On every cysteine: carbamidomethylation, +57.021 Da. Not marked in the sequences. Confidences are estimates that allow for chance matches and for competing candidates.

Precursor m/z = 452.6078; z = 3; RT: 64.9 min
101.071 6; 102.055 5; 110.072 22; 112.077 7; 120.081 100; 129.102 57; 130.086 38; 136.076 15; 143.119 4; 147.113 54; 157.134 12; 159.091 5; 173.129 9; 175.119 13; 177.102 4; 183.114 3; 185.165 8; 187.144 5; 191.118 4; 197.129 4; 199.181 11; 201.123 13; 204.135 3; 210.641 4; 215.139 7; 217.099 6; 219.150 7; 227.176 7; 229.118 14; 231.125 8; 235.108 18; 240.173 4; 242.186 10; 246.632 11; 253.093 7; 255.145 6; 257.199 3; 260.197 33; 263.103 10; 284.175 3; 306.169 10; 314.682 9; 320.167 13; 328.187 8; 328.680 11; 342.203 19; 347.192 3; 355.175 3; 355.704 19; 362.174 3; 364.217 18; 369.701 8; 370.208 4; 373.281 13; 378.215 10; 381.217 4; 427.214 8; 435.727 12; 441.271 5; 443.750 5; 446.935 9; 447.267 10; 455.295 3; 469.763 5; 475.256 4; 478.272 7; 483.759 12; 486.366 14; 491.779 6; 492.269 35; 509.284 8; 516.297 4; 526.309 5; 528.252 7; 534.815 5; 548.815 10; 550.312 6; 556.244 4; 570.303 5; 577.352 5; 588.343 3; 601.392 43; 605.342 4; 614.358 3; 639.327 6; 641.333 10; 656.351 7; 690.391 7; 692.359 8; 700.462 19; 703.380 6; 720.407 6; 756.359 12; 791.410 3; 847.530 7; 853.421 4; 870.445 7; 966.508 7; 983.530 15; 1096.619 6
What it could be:
1. KKHDFVDLIIK (near certain)
PTMs: none | Explained intensity: 70% | Cleavages seen: 9 of 10 | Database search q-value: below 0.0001 | From protein: Serine/threonine-protein phosphatase 6 regulatory subunit 3 (PPP6R3, Q5H9R7) | Taxon: Homo sapiens | Observed mass: 1354.802 Da | Residues whose order the peaks leave open: H3-D4
Assigned peaks: 147.113 [y1], 260.197 [y2], 373.281 [y3], 187.144 [y3^2], 486.366 [y4], 601.392 [y5], 700.462 [y6], 847.530 [y7], 550.312 [y9^2], 614.358 [y10^2], 257.199 [b2], 129.102 [b2^2], 509.284 [b4], 255.145 [b4^2], 656.351 [b5], 328.680 [b5^2], 378.215 [b6^2], 870.445 [b7], 435.727 [b7^2], 983.530 [b8], 492.269 [b8^2], 1096.619 [b9], 548.815 [b9^2], 130.086 [y1-NH3], 242.186 [y2-H2O], 240.173 [b2-NH3], 246.632 [b4-NH3^2], 639.327 [b5-NH3], 320.167 [b5-NH3^2], 369.701 [b6-NH3^2], 853.421 [b7-NH3], 427.214 [b7-NH3^2], 966.508 [b8-NH3], 483.759 [b8-NH3^2], 446.935 [precursor-NH3^3], 199.181 [internal LI-CO], 201.123 [internal DL-CO], 227.176 [internal LI], 229.118 [internal DL], 235.108 [internal DF-CO], 253.093 [internal HD], 263.103 [internal DF], 328.187 [internal VDL], 342.203 [internal DLI], 362.174 [internal DFV], 441.271 [internal VDLI], 475.256 [internal FVDL], 110.072 [immonium H], 120.081 [immonium F], 447.267 [precursor-NH3^3+i]

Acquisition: This sample is of Homo sapiens origin. Experimental condition: material: anti-Flag immunoprecipitate from whole-cell lysate; extract: Flag affinity pull-down, SDS-PAGE gel bands. Enzyme used for proteolysis: trypsin. The peptide ions were fragmented by HCD; the mass spectrometer was Q Exactive HF.